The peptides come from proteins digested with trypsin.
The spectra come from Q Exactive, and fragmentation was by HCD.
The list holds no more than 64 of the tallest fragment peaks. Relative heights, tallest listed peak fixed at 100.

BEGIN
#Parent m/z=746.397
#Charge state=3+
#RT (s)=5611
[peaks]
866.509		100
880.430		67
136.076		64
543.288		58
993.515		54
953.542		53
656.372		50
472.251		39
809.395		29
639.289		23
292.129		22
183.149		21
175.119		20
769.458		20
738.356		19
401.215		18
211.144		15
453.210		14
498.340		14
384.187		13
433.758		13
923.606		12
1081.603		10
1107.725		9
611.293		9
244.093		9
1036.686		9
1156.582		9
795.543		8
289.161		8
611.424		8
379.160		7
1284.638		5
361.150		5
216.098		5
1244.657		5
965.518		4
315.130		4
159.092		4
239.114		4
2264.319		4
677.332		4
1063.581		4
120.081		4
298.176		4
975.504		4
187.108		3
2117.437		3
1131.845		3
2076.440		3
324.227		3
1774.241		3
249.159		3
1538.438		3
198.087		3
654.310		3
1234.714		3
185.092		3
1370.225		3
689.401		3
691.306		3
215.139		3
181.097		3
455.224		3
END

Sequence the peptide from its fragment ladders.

For the precursor at m/z 746.397 in charge state 3+, the neutral mass is 2236.169 Da.

Start at 19.018 (water plus a proton) and follow the y series from the C-terminus:
y1 175.119: +156.101 = R
y3 401.215: +226.096 = possibly E + P (order not shown)
y4 472.251: +71.036 = A
y5 543.288: +71.037 = A
y6 656.372: +113.084 = L/I
y7 769.458: +113.086 = L/I
y8 866.509: +97.051 = P
y9 953.542: +87.033 = S
y10 1081.603: +128.061 = Q
y11 1244.657: +163.054 = Y
Going from the last y ion to the whole peptide (MH+): 992.52 = residues left unassigned

The b series is read from the N-terminus and starts from a proton (1.007):
b? 453.210: +452.203 = residues left unassigned
b? 639.289: +186.079 = W
b? 738.356: +99.067 = V
b? 809.395: +71.039 = A
b? 880.430: +71.035 = A
b? 993.515: +113.085 = L/I
b? 1156.582: +163.067 = Y
b? 1284.638: +128.056 = Q

So far the sequence reads [452.203 Da]WVAALYQSPLLAA[226.096 Da]R, with masses in place of the unread parts. L stands for leucine or isoleucine, which have the same mass.

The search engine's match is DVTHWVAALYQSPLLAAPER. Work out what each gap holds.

452.203: DVTH, 452.202 by calculation
226.096: PE, 226.095 by calculation
Calculated mass 2236.164 Da; observed 2236.169 Da.

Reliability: almost certain
Explained peaks:
136.08,immonium Y
159.09,immonium W
175.12,y1
183.15,int PL-CO
185.09,int SP
187.11,a2
198.09,int QS-H2O
211.14,int PL
216.10,int QS
239.11,int TH
292.13,int YQ
298.18,int SPL
324.23,int PLL
361.15,int YQS-H2O
379.16,int YQS
384.19,y3-NH3
401.22,y3
433.76,y8++
453.21,b4
455.22,y4-NH3
472.25,y4
543.29,y5
611.29,a5
639.29,b5
656.37,y6
677.33,b12-H2O++
738.36,b6
769.46,y7
809.40,b7
866.51,y8
880.43,b8
953.54,y9
965.52,a9
975.50,b9-H2O
993.52,b9
1063.58,y10-H2O
1081.60,y10
1156.58,b10
1244.66,y11
1284.64,b11